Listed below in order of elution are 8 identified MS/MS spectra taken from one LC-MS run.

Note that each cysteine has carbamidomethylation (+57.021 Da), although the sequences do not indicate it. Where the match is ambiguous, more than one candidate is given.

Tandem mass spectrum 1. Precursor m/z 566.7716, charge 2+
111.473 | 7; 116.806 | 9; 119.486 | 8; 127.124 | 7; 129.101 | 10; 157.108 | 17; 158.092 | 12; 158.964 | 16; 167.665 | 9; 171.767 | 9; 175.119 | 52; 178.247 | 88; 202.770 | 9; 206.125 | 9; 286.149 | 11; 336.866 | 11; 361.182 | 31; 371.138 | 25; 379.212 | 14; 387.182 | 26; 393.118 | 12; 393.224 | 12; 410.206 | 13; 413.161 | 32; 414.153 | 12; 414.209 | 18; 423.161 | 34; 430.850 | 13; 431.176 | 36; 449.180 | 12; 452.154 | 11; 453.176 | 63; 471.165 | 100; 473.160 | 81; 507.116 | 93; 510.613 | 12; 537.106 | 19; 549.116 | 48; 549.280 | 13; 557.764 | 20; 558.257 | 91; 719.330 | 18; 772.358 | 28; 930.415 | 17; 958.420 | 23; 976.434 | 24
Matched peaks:
- 175.119: y1
- 361.182: y3
- 719.330: y7
- 976.434: y9
- 414.209: b3
- 772.358: b7
- 958.420: b9
- 157.108: y1-H2O
- 158.092: y1-NH3
- 286.149: y2-H2O
- 557.764: precursor-H2O++
- 558.257: precursor-NH3++
Peptide candidates:
1) RQEATGEGER (0.90)
Backbone bonds with an ion: 4 of 9; Precursor neutral mass: 1131.529 Da

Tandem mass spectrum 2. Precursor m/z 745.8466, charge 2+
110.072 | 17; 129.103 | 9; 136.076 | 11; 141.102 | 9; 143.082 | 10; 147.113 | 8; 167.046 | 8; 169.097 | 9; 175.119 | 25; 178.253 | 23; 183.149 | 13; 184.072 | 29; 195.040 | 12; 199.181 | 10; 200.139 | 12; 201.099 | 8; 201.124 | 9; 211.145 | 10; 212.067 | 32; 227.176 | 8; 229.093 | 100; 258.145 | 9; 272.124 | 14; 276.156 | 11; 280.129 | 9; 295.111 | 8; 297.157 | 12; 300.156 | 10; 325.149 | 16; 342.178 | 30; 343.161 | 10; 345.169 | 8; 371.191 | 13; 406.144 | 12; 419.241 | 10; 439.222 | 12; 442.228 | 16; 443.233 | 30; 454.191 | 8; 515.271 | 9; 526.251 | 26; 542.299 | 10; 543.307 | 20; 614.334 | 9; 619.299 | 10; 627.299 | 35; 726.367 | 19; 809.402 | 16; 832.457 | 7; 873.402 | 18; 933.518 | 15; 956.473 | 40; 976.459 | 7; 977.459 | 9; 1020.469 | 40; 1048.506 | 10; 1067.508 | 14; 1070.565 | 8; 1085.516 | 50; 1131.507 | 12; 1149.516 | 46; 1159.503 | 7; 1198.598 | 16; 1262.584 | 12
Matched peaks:
- 147.113: y1
- 276.156: y2
- 439.222: y3
- 526.251: y4
- 627.299: y5
- 726.367: y6
- 873.402: y7
- 1020.469: y8
- 1149.516: y9
- 229.093: b2
- 342.178: b3
- 129.103: y1-H2O
- 258.145: y2-H2O
- 809.402: y7-CH4SO
- 956.473: y8-CH4SO
- 1085.516: y9-CH4SO
- 1131.507: y9-H2O
- 1198.598: y10-CH4SO
- 212.067: b2-NH3
- 325.149: b3-NH3
- 454.191: b4-NH3
- 201.099: a2
- 201.124: int VT
- 295.111: int FM(ox)
- 136.076: Imm-Y
Peptide candidates:
1) NNIEFM(ox)VTSYEK (0.99)
Backbone bonds with an ion: 10 of 11; Precursor neutral mass: 1489.679 Da

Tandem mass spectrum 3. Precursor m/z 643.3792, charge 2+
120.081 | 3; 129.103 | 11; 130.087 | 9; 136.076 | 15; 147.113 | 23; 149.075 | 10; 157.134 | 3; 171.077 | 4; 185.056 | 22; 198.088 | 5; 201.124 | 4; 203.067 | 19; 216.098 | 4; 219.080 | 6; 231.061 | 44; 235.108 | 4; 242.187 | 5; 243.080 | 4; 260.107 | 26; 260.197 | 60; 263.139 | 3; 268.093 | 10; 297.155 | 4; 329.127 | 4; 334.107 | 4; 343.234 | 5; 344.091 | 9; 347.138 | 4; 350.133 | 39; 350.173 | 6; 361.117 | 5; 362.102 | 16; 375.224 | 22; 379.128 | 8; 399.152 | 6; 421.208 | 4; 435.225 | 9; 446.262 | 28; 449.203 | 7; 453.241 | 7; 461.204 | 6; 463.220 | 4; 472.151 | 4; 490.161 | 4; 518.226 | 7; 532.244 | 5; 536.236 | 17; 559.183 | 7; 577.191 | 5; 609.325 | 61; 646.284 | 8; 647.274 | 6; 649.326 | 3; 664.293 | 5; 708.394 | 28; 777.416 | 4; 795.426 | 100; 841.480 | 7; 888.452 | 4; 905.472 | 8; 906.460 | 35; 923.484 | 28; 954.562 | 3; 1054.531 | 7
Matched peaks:
- 147.113: y1
- 343.234: y3
- 841.480: y8
- 954.562: y9
- 129.103: y1-H2O
- 130.087: y1-NH3
- 157.134: a2
- 120.081: Imm-F
Peptide candidates:
1) ALFITSNPVPVK (0.90)
Backbone bonds with an ion: 4 of 11; Protein's organism: Moorella thermoacetica; Precursor neutral mass: 1284.744 Da
Likely co-fragmented peptide: DDMQSVYADIK, 2+, precursor 642.79. Ions: b2 231.061, y2 260.197, b3 362.102, y3 375.224, y4 446.262, b4 490.161, b5 577.191, y5 609.325, y6 708.394, y7 795.426, y8 923.484, y9 1054.531

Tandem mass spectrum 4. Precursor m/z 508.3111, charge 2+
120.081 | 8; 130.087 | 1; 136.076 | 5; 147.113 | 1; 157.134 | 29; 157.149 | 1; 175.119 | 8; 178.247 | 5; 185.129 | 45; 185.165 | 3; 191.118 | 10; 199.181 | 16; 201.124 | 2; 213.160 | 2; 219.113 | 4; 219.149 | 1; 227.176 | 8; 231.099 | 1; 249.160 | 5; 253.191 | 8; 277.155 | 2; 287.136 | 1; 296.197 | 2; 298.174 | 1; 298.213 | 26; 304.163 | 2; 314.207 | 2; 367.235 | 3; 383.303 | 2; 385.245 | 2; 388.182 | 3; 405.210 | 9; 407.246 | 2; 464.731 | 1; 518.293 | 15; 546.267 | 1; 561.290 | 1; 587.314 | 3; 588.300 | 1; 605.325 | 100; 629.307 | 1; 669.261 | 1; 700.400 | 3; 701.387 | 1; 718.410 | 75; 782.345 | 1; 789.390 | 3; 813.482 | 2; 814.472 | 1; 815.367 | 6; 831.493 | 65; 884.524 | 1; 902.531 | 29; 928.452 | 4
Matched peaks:
- 175.119: y1
- 304.163: y2
- 405.210: y3
- 518.293: y4
- 605.325: y5
- 718.410: y6
- 831.493: y7
- 902.531: y8
- 185.129: b2
- 298.213: b3
- 287.136: y2-NH3
- 388.182: y3-NH3
- 587.314: y5-H2O
- 588.300: y5-NH3
- 700.400: y6-H2O
- 701.387: y6-NH3
- 813.482: y7-H2O
- 814.472: y7-NH3
- 407.246: y7-H2O++
- 884.524: y8-H2O
- 157.134: a2
- 199.181: int LL-CO
- 201.124: int LS
- 227.176: int LL
- 231.099: int TE
- 296.197: int LLS-H2O
- 314.207: int LLS
- 385.245: int ALLS
Peptide candidates:
1) LALLSLTER (0.99)
Backbone bonds with an ion: 8 of 8; Precursor neutral mass: 1014.608 Da

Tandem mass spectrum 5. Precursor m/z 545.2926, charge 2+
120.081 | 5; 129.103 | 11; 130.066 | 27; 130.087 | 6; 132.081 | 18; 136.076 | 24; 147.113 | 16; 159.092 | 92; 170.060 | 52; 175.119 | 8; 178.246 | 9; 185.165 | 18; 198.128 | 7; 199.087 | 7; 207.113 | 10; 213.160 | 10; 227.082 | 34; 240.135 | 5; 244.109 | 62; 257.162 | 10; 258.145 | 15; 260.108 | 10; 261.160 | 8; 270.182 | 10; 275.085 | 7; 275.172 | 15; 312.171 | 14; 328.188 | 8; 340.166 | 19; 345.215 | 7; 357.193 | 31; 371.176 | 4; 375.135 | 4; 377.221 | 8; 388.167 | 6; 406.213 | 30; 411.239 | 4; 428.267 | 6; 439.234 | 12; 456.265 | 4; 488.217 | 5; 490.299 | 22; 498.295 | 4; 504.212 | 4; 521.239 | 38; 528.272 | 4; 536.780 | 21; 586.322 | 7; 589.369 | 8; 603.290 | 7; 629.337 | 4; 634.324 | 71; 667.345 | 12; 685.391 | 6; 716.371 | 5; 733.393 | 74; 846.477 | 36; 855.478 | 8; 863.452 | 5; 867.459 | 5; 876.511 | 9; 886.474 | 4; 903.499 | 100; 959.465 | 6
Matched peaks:
- 147.113: y1
- 275.172: y2
- 406.213: y3
- 521.239: y4
- 634.324: y5
- 733.393: y6
- 846.477: y7
- 903.499: y8
- 244.109: b2
- 357.193: b3
- 456.265: b4
- 129.103: y1-H2O
- 130.087: y1-NH3
- 257.162: y2-H2O
- 258.145: y2-NH3
- 504.212: y4-NH3
- 716.371: y6-NH3
- 886.474: y8-NH3
- 428.267: a4
- 536.780: precursor-NH3++
- 185.165: int LV-CO
- 213.160: int LV
- 260.108: int MQ
- 270.182: int GLV
- 328.188: int VID
- 375.135: int DMQ
- 488.217: int IDMQ
- 159.092: Imm-W
Peptide candidates:
1) WGLVIDMQK (0.99)
Backbone bonds with an ion: 8 of 8; Precursor neutral mass: 1088.571 Da

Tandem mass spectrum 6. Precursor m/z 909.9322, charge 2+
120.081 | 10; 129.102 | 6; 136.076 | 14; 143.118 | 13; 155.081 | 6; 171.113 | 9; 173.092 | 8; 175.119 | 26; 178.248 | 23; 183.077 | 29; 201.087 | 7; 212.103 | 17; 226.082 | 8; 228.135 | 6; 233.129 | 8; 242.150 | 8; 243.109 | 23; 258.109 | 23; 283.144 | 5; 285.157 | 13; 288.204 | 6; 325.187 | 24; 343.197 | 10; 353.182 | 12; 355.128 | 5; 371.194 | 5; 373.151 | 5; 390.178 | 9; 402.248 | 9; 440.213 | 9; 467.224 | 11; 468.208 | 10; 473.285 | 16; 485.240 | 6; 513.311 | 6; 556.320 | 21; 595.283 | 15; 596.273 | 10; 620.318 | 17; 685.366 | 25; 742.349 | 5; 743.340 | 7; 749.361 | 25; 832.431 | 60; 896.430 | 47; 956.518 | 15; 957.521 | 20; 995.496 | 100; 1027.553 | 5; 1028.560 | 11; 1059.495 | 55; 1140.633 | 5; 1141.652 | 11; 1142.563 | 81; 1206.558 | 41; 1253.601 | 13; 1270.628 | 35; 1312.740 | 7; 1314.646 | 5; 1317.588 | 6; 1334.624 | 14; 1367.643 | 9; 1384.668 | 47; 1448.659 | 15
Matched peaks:
- 175.119: y1
- 288.204: y2
- 402.248: y3
- 473.285: y4
- 620.318: y5
- 749.361: y6
- 896.430: y7
- 1059.495: y8
- 1206.558: y9
- 1334.624: y10
- 1448.659: y11
- 201.087: b2
- 258.109: b3
- 371.194: b4
- 485.240: b5
- 556.320: y5-CH4SO
- 685.366: y6-CH4SO
- 832.431: y7-CH4SO
- 995.496: y8-CH4SO
- 1142.563: y9-CH4SO
- 1270.628: y10-CH4SO
- 1317.588: y10-NH3
- 1384.668: y11-CH4SO
- 183.077: b2-H2O
- 353.182: b4-H2O
- 467.224: b5-H2O
- 468.208: b5-NH3
- 595.283: b6-H2O
- 596.273: b6-NH3
- 742.349: b7-H2O
- 743.340: b7-NH3
- 173.092: a2
- 343.197: a4
- 143.118: int GL-CO
- 171.113: int GL
- 228.135: int LN
- 242.150: int AGL
- 243.109: int NQ
- 285.157: int GLN
- 390.178: int NQF
- 120.081: Imm-F
- 136.076: Imm-Y
Peptide candidates:
1) EAGLNQFYFEM(ox)ANIR (0.99)
Backbone bonds with an ion: 13 of 14; Precursor neutral mass: 1817.850 Da

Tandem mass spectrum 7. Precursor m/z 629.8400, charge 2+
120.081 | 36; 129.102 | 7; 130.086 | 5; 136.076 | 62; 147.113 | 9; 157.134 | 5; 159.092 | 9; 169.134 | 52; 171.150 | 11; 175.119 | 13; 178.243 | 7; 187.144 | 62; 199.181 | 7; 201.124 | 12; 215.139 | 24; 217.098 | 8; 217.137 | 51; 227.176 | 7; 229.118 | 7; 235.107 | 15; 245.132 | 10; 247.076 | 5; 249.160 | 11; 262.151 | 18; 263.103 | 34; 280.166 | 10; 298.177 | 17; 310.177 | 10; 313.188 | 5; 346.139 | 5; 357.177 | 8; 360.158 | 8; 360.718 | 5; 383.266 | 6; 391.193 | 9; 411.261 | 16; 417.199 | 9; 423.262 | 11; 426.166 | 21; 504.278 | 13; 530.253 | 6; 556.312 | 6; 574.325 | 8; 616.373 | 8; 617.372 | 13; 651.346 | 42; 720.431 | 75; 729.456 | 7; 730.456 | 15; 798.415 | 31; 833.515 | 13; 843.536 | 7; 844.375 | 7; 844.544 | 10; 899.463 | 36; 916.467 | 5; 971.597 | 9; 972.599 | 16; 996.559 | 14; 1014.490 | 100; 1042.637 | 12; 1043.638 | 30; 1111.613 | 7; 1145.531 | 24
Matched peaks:
- 147.113: y1
- 310.177: y2
- 423.262: y3
- 720.431: y6
- 360.718: y6++
- 833.515: y7
- 1111.613: y9
- 556.312: y9++
- 263.103: b2
- 426.166: b3
- 129.102: y1-H2O
- 130.086: y1-NH3
- 235.107: a2
- 280.166: int PTV-H2O
- 298.177: int PTV
- 411.261: int LPTV
- 574.325: int PTVIY
- 120.081: Imm-F
- 136.076: Imm-Y
Peptide candidates:
1) FDYLPTVIYK (0.99)
Backbone bonds with an ion: 7 of 9; Precursor neutral mass: 1257.665 Da
Likely co-fragmented peptide: LMDTFFIESR, 2+, precursor 629.81. Ions: y1 175.119, b2 245.132, y2 262.151, b3 360.158, y3 391.193, y4 504.278, y5 651.346, y6 798.415, y7 899.463, y8 1014.490, y9 1145.531

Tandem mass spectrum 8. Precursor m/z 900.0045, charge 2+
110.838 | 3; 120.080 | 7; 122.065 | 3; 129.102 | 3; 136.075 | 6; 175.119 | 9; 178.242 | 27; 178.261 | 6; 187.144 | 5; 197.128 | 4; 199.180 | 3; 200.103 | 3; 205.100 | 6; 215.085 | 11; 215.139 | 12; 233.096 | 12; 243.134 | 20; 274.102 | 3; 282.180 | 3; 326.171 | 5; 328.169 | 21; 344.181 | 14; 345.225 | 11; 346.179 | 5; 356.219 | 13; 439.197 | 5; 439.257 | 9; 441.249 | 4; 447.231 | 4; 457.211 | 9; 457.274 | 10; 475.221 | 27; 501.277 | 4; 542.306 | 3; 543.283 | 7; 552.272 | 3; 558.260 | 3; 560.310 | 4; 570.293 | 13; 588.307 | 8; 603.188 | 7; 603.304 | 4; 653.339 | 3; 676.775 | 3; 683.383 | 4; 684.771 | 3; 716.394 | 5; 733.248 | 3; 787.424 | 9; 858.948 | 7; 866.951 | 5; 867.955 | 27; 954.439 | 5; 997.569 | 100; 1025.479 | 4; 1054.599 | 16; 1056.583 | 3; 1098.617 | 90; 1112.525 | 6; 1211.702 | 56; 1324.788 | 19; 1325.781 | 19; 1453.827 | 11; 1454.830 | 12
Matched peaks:
- 175.119: y1
- 345.225: y3
- 603.304: y5
- 716.394: y6
- 787.424: y7
- 997.569: y9
- 1098.617: y10
- 1211.702: y11
- 1324.788: y12
- 1453.827: y13
- 233.096: b2
- 346.179: b3
- 475.221: b4
- 588.307: b5
- 215.085: b2-H2O
- 328.169: b3-H2O
- 457.211: b4-H2O
- 570.293: b5-H2O
- 683.383: b6-H2O
- 205.100: a2
- 447.231: a4
- 560.310: a5
- 187.144: int TI-CO
- 197.128: int TI-H2O
- 215.139: int TI
- 243.134: int IE
- 282.180: int PIA
- 326.171: int TIE-H2O
- 344.181: int TIE
- 356.219: int IEL
- 1325.781: y12 iso1
- 1454.830: y13 iso1
Peptide candidates:
1) MTIELITPIAIEEGLR (0.99)
Backbone bonds with an ion: 11 of 15; Precursor neutral mass: 1797.994 Da

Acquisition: Derived from Moorella thermoacetica ATCC 39073. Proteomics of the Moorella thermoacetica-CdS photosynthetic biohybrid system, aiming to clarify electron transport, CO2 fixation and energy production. Recorded for this sample: strain: ATCC 39073. Digestion: trypsin. Mass spectrometer Orbitrap Fusion Lumos, fragmentation HCD.